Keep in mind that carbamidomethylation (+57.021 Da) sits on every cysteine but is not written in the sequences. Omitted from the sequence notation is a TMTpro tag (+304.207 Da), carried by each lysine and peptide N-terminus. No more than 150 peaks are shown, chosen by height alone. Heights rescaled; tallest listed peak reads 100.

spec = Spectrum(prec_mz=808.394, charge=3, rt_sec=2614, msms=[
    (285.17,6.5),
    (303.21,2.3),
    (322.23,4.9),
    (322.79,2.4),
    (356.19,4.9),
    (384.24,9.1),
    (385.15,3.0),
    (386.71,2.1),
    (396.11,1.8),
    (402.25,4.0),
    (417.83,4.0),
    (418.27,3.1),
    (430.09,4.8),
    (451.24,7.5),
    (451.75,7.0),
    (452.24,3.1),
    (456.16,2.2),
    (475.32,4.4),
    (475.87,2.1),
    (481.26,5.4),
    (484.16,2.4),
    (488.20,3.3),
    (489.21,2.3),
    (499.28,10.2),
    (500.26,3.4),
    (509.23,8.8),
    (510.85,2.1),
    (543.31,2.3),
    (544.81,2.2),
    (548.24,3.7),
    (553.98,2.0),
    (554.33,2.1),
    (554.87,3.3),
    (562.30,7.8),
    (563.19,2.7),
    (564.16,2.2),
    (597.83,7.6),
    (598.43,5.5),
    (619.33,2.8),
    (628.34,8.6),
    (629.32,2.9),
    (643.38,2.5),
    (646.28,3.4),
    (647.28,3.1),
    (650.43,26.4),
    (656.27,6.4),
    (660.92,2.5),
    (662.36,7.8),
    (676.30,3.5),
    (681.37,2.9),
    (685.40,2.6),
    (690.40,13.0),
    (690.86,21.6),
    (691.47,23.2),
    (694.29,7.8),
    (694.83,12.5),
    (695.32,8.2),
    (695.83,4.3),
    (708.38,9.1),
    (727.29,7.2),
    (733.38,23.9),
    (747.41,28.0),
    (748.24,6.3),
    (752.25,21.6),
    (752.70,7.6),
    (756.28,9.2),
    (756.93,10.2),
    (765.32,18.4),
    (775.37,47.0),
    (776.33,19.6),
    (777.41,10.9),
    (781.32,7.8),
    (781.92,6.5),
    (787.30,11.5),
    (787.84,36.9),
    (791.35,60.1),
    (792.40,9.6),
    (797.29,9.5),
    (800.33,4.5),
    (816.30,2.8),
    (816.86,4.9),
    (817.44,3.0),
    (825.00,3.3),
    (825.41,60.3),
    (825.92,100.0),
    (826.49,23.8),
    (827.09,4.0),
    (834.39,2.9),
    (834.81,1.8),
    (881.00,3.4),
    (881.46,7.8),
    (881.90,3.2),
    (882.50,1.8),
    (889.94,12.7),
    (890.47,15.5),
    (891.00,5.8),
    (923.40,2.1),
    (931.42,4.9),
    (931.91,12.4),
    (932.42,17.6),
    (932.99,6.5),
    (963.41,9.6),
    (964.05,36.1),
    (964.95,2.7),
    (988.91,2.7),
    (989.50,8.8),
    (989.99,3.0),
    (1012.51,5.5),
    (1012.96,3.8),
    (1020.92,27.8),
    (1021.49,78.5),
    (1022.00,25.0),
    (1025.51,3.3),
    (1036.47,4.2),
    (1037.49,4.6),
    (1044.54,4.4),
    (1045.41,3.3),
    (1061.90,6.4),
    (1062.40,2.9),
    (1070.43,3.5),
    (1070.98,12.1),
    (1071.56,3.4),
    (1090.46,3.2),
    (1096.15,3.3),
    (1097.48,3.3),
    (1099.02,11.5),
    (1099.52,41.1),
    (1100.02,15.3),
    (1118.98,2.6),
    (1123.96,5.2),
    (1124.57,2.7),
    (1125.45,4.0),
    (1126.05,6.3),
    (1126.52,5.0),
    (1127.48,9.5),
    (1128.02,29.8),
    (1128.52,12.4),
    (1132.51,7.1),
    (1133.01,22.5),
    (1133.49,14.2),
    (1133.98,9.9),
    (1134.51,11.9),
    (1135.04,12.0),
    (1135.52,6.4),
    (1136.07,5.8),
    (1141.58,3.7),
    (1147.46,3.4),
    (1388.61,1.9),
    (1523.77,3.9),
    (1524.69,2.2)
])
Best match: AADGAGSSDAAATGDEEGAALRR
How sure: strong
Elemental formula: C90[13C]7H160N30[15N]2O40
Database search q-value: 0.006
Taxon: Streptomyces formicae
Measured neutral mass: 2422.160 Da
Order not shown by the fragments: A1-D3, A10-E17, G18-R23
Labelled peaks: 643.38 is y6; 694.83 is y14++; 752.25 is y15++ +D; 931.91 is y20++; 562.30 is b3 +AAD; 619.33 is b4 +G; 690.40 is b5 +A; 747.41 is b6 +G; 834.39 is b7 +S; 1036.47 is b9 +SD; 695.32 is b14-H2O++; 563.19 is b3 isotope; 748.24 is b6 isotope

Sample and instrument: Sample species: Streptomyces formicae. The sample: material: whole-cell biomass; medium: SFM agar; time: 5 days growth. Digest: trypsin. Recorded with CID fragmentation (instrument: Orbitrap Eclipse). Expect fragment mass errors of up to 0.5 m/z.